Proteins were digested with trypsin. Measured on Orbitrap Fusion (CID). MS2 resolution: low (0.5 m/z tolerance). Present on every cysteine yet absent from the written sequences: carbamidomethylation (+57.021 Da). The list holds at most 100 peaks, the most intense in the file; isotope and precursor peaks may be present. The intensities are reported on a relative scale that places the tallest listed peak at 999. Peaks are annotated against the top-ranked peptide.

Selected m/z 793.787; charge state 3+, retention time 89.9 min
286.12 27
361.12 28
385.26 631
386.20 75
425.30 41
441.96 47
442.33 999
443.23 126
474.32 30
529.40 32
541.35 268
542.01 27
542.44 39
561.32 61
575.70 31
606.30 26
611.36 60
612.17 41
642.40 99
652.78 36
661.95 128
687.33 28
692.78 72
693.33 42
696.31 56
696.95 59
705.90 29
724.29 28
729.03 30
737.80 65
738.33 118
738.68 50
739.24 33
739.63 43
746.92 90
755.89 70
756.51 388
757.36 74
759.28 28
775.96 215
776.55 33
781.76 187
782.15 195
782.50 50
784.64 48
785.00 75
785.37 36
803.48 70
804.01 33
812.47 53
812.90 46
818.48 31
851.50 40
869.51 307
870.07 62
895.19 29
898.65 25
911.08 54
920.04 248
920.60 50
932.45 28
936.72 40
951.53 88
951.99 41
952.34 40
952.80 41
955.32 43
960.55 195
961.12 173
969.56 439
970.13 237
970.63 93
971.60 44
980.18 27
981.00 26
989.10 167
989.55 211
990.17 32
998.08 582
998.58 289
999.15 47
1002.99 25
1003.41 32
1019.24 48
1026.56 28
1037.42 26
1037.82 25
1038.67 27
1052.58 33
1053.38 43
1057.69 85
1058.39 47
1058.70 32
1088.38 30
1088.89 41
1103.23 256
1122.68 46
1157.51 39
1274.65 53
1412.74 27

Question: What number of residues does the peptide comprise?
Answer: Peptide length = 24 residues.

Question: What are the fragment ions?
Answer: [(385.26, "y3+ +PIR"), (442.33, "y4+ +G"), (541.35, "y5+ +V"), (642.40, "y6+ +T"), (756.51, "y7+ +N"), (869.51, "y8+ +L"), (1057.69, "y10+ +ST"), (286.12, "b3+ +ALT"), (611.36, "b13++"), (661.95, "b14++ +T"), (755.89, "b16++ +ST"), (812.47, "b17++ +L"), (920.04, "b19++ +NT"), (969.56, "b20++ +V"), (998.08, "b21++ +G"), (1103.23, "b23++ +PI"), (425.30, "y4-NH3+"), (851.50, "y8-H2O+"), (746.92, "b16-H2O++"), (989.10, "b21-H2O++"), (960.55, "b10-H2O+ or b20-H2O++"), (386.20, "y3+ 13C"), (443.23, "y4+ 13C"), (757.36, "y7+ 13C")]

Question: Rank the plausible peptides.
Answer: ALTPGVKPLTTAATSTLNTVGPIR
Estimated confidence: 99%

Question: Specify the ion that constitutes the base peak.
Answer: m/z 442.33 is due to y4+, that is, the last 4 residues (GPIR), charge 1+.

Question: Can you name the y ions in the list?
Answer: y3, y4, y5, y6, y7, y8 and y10.

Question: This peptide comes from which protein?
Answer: Prostaglandin E synthase 2 (AB1Y20_001201, A0AB34KCW6), residues 24 to 47.

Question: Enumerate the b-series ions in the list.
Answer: b3, b13, b14, b16, b17, b19, b20, b21 and b23.